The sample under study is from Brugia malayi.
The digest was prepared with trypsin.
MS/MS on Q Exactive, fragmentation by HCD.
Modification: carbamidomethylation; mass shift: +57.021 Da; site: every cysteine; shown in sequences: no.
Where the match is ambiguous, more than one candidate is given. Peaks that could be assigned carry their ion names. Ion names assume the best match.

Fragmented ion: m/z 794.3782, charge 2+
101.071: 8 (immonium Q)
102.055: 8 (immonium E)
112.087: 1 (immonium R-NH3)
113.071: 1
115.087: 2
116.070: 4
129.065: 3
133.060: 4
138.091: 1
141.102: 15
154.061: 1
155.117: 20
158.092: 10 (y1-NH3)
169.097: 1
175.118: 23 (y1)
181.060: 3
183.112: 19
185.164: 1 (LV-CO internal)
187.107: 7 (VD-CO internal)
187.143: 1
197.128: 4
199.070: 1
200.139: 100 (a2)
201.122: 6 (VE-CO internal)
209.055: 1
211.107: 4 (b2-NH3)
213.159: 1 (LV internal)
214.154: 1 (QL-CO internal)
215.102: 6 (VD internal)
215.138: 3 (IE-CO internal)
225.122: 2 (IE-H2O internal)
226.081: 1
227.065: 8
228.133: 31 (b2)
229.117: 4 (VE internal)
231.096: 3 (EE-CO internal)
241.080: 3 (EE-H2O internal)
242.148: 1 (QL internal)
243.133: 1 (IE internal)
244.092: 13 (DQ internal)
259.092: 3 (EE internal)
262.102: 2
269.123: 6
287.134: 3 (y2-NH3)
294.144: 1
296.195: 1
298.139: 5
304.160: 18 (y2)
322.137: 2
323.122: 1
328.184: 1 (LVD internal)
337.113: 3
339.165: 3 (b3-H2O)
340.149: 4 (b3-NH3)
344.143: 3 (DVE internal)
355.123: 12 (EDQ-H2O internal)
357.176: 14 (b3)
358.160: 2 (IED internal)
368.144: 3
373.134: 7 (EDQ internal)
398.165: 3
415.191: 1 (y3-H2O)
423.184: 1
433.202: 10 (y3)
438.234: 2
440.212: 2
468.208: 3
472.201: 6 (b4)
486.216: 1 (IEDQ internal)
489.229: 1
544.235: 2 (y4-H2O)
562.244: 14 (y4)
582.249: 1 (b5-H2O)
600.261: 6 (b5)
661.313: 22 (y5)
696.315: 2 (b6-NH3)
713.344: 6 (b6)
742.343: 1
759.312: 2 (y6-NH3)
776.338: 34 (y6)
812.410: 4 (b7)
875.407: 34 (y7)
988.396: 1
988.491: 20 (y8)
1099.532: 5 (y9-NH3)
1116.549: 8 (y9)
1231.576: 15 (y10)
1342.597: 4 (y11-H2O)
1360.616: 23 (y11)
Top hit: NIEDQLVDVEEER
Confidence: 99%
Other candidates: none close
Molecular formula: C65H106N18O28; Calculated mass: 1586.7424 Da; Error: -0.3 ppm; Cleavages seen: 11 of 12; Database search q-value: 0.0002; Residues whose order the peaks leave open: N1-I2